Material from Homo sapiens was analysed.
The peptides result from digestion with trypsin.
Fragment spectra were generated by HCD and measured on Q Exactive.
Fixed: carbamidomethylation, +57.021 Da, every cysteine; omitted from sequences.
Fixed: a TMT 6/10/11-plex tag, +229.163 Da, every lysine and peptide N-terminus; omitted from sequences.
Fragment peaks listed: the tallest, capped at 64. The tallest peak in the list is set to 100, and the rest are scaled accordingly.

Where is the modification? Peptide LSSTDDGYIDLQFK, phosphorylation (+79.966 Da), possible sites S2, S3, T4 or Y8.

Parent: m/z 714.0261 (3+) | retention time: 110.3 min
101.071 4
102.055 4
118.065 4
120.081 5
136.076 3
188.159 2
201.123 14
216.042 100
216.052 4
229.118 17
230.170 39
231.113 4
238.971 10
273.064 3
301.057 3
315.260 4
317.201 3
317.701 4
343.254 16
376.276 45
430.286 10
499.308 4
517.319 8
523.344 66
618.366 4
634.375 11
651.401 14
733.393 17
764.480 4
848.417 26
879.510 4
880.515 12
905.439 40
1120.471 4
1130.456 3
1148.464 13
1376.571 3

The modification sits at Y8, so the peptide is LSSTDDGY[Phospho]IDLQFK. The modification must be on Y8, not on T4, to fit b5 at 733.393, b6 at 848.417 and b7 at 905.439. Checked against b5 at 733.393, b6 at 848.417 and b7 at 905.439: Y8 fits, no fit for S3. b5 at 733.393, b6 at 848.417 and b7 at 905.439 can be matched with the modification on Y8, but not with it on S2.

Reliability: very strong
Peaks accounted for:
| m/z | ion |
|---|---|
| 101.071 | imm Q |
| 120.081 | imm F |
| 136.076 | imm Y |
| 201.123 | ID-CO internal |
| 216.042 | imm Y(ph) |
| 229.118 | ID internal |
| 230.170 | intact tag |
| 273.064 | GY[Phospho]-CO internal |
| 301.057 | GY[Phospho] internal |
| 315.260 | a1 |
| 343.254 | b1 |
| 376.276 | y1 |
| 430.286 | b2 |
| 499.308 | b3-H2O |
| 517.319 | b3 |
| 523.344 | y2 |
| 618.366 | b4 |
| 634.375 | y3-NH3 |
| 651.401 | y3 |
| 733.393 | b5 |
| 764.480 | y4 |
| 848.417 | b6 |
| 879.510 | y5 |
| 905.439 | b7 |
| 1120.471 | a8 |
| 1130.456 | b8-H2O |
| 1148.464 | b8 |
| 1376.571 | b10 |